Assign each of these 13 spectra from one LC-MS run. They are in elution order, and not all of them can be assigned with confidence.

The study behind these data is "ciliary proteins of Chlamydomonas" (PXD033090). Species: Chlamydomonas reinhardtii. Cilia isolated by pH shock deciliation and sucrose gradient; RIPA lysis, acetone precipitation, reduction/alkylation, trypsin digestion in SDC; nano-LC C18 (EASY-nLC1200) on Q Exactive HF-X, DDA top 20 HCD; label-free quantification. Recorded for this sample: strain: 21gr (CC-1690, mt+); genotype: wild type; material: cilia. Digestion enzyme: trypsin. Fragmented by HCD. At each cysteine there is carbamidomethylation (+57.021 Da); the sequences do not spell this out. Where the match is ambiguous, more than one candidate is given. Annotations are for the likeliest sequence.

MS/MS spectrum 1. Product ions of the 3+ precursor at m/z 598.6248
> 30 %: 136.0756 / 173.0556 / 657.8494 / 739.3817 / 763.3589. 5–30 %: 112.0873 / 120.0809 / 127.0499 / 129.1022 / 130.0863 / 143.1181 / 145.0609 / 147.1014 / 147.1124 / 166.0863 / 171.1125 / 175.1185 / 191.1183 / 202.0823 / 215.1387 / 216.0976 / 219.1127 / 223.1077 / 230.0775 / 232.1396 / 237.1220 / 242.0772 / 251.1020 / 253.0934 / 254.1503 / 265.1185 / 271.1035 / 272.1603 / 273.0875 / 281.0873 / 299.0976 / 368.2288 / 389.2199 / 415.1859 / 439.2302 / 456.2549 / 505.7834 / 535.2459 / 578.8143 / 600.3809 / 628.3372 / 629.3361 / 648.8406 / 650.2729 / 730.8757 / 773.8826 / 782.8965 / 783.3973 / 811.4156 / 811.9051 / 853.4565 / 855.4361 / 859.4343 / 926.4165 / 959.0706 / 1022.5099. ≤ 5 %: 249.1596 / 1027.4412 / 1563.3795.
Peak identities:
112.09  imm(R-17)
120.08  imm(F)
136.08  imm(Y)
145.06  a2
173.06  b2
175.12  y1
202.08  a3
223.11  int. SY-28
230.08  b3
251.10  int. SY
299.10  b4-18
439.23  y4-17
456.25  y4
578.81  y10^2+
628.34  y6
629.34  y11^2+
648.84  y12-18^2+
657.85  y12^2+
730.88  y13-17^2+
739.38  y13^2+
773.88  y14-18^2+
782.90  y14^2+
783.40  y14^2+ 13C
811.42  y15^2+
853.46  y8
Putative peptide: GN(deam)GSYGTFRPQTAPPSR (prob. 90%)
Molecular formula: C77H116N24O26 | Bonds covered: 10 of 16 | Measured neutral mass: 1792.853 Da | Order not fixed by the main ion series: G1-N2, F8-R9, P10-Q11, T12-A13, P14-S16

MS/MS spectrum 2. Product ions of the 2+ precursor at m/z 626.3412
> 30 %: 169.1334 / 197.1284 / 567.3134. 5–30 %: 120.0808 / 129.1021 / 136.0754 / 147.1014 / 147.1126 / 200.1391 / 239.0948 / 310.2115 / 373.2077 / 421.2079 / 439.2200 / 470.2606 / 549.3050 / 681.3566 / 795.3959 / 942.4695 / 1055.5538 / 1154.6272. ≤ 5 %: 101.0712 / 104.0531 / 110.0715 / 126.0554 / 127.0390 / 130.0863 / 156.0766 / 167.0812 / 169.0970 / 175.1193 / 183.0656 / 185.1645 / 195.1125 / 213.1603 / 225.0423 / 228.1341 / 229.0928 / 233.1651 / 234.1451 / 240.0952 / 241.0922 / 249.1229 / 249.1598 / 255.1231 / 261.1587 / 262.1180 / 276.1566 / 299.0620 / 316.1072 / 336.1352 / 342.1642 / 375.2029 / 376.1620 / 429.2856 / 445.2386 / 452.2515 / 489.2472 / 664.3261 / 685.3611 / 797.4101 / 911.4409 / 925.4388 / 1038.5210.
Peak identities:
120.08  imm(F)
129.10  y1-18
130.09  y1-17
147.11  y1
169.13  a2
185.16  int. VL-28
195.11  int. PP
197.13  b2
213.16  int. VL
229.09  int. NN
233.17  int. LF-28
261.16  int. LF
262.12  int. FN
276.16  y2
310.21  b3
373.21  y3
375.20  int. LFN
376.16  int. FNN
421.21  int. PPPE
452.25  y4-18
470.26  y4
489.25  int. LFNN
549.31  y5-18
567.31  y5
664.33  y6-17
681.36  y6
685.36  b6
795.40  y7
925.44  y8-17
942.47  y8
1038.52  y9-17
1055.55  y9
1154.63  y10
Putative peptide: PVLFNNPPPEK (prob. 99%)
Molecular formula: C59H90N14O16 | Bonds covered: 10 of 10 | Measured neutral mass: 1250.668 Da | Order not fixed by the main ion series: none

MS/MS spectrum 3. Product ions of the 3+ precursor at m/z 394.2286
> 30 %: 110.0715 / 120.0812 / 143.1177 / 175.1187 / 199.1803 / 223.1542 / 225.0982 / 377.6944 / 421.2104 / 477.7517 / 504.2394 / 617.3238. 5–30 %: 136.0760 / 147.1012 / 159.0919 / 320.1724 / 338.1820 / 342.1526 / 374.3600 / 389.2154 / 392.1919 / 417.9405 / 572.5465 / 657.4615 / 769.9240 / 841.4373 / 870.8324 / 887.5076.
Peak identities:
110.07  imm(H)
175.12  y1
199.18  a2
225.10  int. SH
320.17  int. LSH-18
338.18  int. LSH
377.69  y6^2+
389.22  y3
421.21  y7^2+
477.75  y8^2+
504.24  y4
617.32  y5
Putative peptide: LILSHIDVDR (prob. 99%)
Molecular formula: C52H89N15O16 | Bonds covered: 7 of 9 | Measured neutral mass: 1179.664 Da | Peptide ends: one end was not made by the enzyme | Order not fixed by the main ion series: V8-D9

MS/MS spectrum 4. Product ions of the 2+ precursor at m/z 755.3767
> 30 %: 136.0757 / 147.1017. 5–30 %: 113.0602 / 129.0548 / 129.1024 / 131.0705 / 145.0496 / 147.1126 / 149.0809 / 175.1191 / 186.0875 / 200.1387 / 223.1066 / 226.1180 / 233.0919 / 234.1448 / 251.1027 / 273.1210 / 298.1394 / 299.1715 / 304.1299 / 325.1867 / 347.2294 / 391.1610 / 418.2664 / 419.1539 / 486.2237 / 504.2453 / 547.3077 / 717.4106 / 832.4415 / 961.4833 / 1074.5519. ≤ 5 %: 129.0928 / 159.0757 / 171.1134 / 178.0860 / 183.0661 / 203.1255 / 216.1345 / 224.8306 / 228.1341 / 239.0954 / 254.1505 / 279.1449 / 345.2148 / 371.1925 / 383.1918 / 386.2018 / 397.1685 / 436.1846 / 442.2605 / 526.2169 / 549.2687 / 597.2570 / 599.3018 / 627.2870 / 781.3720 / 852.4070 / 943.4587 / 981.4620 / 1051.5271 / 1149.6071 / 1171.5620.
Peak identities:
129.10  y1-18
136.08  imm(Y)
147.11  y1
159.08  int. SA
171.11  int. GI
186.09  int. AN
200.14  int. NL-28
216.13  y2-18
223.11  a2
228.13  int. NL
233.09  b2-18
234.14  y2
251.10  b2
273.12  int. SAN
299.17  int. ANL
304.13  b3-18
347.23  y3
371.19  int. GIEA
386.20  int. SANL
418.27  y4
419.15  b4-17
436.18  b4
547.31  y5
549.27  b5
717.41  y7
832.44  y8
961.48  y9
Putative peptide: YSANLEN(deam)GIEAISK (prob. 99%)
Molecular formula: C65H104N16O25 | Bonds covered: 10 of 13 | Measured neutral mass: 1508.739 Da | Order not fixed by the main ion series: Y1-S2, A3-N4, G8-I9

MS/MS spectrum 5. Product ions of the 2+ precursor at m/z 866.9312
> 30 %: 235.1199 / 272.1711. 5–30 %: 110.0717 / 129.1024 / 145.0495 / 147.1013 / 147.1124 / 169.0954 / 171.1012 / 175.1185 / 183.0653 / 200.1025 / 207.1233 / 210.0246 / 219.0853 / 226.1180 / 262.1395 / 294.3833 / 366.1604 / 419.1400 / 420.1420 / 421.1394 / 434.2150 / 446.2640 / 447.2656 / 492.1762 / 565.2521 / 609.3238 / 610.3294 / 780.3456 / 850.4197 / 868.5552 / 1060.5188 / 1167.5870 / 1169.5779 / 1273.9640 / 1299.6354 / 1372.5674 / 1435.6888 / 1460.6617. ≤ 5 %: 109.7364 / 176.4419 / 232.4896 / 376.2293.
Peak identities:
110.07  imm(H)
175.12  y1
200.10  b2
272.17  y2
366.16  int. PHM
434.22  b4
565.25  b5
1167.59  y11
1435.69  y13
1460.66  b14
Putative peptide: AQPHMPLSDLAPSDPR via the M+1 peak (prob. 85%); else none of these (prob. 15%)
Molecular formula: C74H118N22O24S | Bonds covered: 6 of 15 | Measured neutral mass: 1731.848 Da (M+1 peak) | Order not fixed by the main ion series: A1-Q2, P6-D14

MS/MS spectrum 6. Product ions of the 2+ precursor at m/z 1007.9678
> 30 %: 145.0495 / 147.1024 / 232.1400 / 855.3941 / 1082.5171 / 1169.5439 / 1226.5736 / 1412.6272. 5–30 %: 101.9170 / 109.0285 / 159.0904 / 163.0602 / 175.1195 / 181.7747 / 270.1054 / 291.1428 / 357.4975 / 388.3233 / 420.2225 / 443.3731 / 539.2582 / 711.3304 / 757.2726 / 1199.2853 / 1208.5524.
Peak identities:
159.09  imm(W)
175.12  y1
232.14  y2
420.22  y4
711.33  y7
855.39  y9
1082.52  y12
1169.54  y13
1208.55  y14-18
1226.57  y14
1412.63  y15
Putative peptide: GSVGSNTWGSGGLGSSGFSTGR (prob. 90%)
Molecular formula: C83H127N27O32 | Bonds covered: 9 of 21 | Measured neutral mass: 2013.921 Da | Peptide ends: one end was not made by the enzyme | Order not fixed by the main ion series: G1-T7, G11-L13, G14-S15, S16-F18, S19-T20

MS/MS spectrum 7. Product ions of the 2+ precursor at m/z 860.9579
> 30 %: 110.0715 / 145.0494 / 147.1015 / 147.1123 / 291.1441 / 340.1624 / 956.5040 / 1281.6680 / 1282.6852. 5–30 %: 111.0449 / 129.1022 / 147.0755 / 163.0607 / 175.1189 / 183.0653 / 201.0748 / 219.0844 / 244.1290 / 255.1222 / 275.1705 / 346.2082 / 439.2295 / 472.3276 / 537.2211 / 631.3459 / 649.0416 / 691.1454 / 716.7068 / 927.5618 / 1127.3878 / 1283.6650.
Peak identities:
110.07  imm(H)
175.12  y1
340.16  b3
439.23  b4
472.33  y4
631.35  b6-18
956.50  y9
1281.67  y12
Putative peptide: TTHVPLDGPNTDALLR via the M+1 peak (prob. 90%)
Molecular formula: C74H122N22O25 | Bonds covered: 5 of 15 | Measured neutral mass: 1719.901 Da (M+1 peak) | Order not fixed by the main ion series: T1-H3, P5-D7, G8-D12, A13-L15

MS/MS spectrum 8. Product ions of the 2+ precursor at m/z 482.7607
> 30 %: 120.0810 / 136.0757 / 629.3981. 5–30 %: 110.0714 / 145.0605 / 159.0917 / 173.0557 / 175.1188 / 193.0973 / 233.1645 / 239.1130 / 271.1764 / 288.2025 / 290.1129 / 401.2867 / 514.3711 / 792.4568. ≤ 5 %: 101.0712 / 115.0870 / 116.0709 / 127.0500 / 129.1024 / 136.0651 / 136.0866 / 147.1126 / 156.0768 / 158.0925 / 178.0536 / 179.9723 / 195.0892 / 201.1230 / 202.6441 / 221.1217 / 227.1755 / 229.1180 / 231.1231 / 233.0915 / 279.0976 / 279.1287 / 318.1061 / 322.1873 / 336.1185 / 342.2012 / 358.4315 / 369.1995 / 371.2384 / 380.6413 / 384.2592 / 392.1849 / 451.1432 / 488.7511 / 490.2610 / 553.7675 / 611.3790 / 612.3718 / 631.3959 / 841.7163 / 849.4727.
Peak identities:
136.08  imm(Y)
145.06  a2
158.09  y1-17
173.06  b2
175.12  y1
201.12  int. DL-28
227.18  int. LL
229.12  int. DL
271.18  y2-17
279.10  int. YD
288.20  y2
318.11  b3-18
336.12  b3
342.20  int. DLL
384.26  y3-17
401.29  y3
451.14  b4
514.37  y4
612.37  y5-17
629.40  y5
792.46  y6
Putative peptide: DGYDLLLR (prob. 99%)
Molecular formula: C43H69N11O14 | Bonds covered: 6 of 7 | Measured neutral mass: 963.507 Da | Order not fixed by the main ion series: D1-G2

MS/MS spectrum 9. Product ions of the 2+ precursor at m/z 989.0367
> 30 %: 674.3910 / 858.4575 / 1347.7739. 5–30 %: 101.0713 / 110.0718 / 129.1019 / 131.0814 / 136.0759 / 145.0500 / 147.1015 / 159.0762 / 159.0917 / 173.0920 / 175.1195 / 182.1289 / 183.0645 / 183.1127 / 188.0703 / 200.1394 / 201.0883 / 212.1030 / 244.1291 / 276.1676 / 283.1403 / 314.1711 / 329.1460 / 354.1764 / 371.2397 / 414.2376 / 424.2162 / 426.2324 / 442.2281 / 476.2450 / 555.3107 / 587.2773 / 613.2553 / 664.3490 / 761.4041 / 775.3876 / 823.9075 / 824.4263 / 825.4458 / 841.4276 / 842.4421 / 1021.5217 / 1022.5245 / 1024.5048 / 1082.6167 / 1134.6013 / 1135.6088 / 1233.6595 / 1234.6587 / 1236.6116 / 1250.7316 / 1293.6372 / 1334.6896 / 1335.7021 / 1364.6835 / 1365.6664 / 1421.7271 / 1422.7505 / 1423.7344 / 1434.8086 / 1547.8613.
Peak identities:
110.07  imm(H)
136.08  imm(Y)
173.09  a2
175.12  y1
201.09  b2
314.17  b3
424.22  b5-18
442.23  b5
555.31  b6
664.35  y6
761.40  y7
841.43  y8-17
858.46  y8
1021.52  y9
1022.52  y9 13C
1134.60  y10
1135.61  y10 13C
1233.66  y11
1234.66  y11 13C
1421.73  y13
Putative peptide: EAIAGISTVLYPPPPHTGR via the M+1 peak (prob. 99%)
Molecular formula: C90H142N24O26 | Bonds covered: 11 of 18 | Measured neutral mass: 1976.059 Da (M+1 peak) | Order not fixed by the main ion series: E1-A2, A4-G5, S7-T8, P14-G18

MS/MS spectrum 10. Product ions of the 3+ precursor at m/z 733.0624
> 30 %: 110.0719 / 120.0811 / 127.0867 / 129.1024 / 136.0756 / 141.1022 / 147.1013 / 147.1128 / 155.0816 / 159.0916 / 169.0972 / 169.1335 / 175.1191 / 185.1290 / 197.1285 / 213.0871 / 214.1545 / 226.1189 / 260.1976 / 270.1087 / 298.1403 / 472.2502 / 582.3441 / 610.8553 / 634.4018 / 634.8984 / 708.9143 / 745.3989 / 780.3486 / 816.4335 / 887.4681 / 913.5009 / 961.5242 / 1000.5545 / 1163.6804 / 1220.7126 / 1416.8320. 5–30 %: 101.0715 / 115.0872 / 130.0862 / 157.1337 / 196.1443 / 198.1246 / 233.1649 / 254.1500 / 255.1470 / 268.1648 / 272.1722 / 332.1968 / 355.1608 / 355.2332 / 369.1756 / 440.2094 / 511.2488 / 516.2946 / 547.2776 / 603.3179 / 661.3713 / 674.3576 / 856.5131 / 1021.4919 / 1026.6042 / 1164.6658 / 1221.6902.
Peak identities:
101.07  imm(Q)
110.07  imm(H)
127.09  a2
129.10  y1-18
130.09  y1-17
147.11  y1
155.08  b2
254.15  int. PVG
260.20  y2
268.16  int. APV
270.11  b3
298.14  int. PAE
369.18  int. PAEA
511.25  int. PAEAAA
582.34  y10^2+
610.86  y11^2+
708.91  y13^2+
780.35  b9
1163.68  y10
1220.71  y11
1416.83  y13
Putative peptide: GPDPAEAAAPVGPSQELHLVLK via the M+1 peak (prob. 90%)
Molecular formula: C98H158N26O31 | Bonds covered: 7 of 21 | Measured neutral mass: 2196.165 Da (M+1 peak) | Order not fixed by the main ion series: G1-P2, P4-A9, P10-V11, P13-V20

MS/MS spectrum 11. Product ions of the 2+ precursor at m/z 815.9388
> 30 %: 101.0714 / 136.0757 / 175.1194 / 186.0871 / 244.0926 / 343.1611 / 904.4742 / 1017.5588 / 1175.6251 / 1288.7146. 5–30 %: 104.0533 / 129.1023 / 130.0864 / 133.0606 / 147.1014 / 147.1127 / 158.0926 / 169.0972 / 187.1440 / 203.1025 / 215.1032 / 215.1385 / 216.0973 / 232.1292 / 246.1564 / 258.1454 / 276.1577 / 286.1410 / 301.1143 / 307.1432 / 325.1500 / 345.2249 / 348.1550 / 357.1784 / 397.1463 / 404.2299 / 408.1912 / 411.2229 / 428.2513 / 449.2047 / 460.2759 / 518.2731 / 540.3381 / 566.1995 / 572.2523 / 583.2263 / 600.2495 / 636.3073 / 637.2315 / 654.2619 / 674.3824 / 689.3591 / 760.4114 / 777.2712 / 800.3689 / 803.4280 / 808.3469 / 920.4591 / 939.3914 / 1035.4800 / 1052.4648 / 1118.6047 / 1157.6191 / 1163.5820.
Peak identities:
101.07  imm(Q)
158.09  y1-17
175.12  y1
215.10  b2
325.15  b3-18
343.16  b3
345.22  y3
357.18  int. N(deam)QI
674.38  y6
803.43  y7
904.47  y8
1017.56  y9
1118.60  y10
1175.63  y11
1288.71  y12
Putative peptide: VN(deam)QIGTITESIEAVR (prob. 98%)
Molecular formula: C69H119N19O26 | Bonds covered: 10 of 14 | Measured neutral mass: 1629.863 Da | Order not fixed by the main ion series: V1-N2, S10-E12, A13-V14

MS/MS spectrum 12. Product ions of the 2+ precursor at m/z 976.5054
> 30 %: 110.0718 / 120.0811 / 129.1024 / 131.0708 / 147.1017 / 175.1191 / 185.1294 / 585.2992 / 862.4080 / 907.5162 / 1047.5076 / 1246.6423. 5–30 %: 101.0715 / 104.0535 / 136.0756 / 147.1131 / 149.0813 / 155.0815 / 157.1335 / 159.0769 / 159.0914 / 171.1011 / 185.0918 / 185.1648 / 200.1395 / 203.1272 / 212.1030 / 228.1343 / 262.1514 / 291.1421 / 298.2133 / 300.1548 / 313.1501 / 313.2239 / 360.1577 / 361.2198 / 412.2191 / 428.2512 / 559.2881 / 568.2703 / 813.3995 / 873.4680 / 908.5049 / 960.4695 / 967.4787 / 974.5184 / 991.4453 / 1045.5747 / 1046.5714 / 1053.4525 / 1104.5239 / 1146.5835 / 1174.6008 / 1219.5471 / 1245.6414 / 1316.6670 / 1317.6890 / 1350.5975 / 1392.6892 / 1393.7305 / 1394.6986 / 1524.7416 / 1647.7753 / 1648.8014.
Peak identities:
101.07  imm(Q)
104.05  imm(M)
120.08  imm(F)
175.12  y1
200.14  b2
300.15  int. ALD
313.22  b3
360.16  int. LDM
428.25  b4
559.29  b5
568.27  b11^2+
873.47  y8
967.48  prec-17^2+
974.52  y9
1045.57  y10
1046.57  y10 13C
1174.60  y11
1245.64  y12
1246.64  y12 13C
1392.69  y13
Putative peptide: KALDMFAEATGLEASQLR via the M+1 peak (prob. 99%)
Molecular formula: C84H139N23O28S | Bonds covered: 11 of 17 | Measured neutral mass: 1950.996 Da (M+1 peak) | Order not fixed by the main ion series: K1-A2, L12-L17

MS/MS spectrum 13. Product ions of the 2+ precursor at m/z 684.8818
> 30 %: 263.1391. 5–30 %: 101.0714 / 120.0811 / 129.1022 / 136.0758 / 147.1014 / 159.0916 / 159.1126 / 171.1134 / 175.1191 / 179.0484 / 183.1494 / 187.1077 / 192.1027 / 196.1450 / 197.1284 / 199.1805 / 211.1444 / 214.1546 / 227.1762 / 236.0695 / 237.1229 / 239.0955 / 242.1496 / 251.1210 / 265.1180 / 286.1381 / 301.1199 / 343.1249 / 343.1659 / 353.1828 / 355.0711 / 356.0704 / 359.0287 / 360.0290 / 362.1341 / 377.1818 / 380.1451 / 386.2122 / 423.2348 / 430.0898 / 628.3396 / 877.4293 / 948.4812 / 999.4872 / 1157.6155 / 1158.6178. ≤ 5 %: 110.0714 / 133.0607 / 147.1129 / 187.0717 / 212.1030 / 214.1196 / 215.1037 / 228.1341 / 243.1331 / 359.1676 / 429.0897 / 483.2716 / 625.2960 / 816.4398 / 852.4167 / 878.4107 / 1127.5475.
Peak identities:
136.08  imm(Y)
175.12  y1
183.15  a2
211.14  b2
483.27  y5
816.44  y8
1157.62  y11
1158.62  y11 13C
Putative peptide: LPPLMYGIGPPGR via the M+1 peak (prob. 50%); else none of these (prob. 50%)
Measured neutral mass: 1367.749 Da (M+1 peak)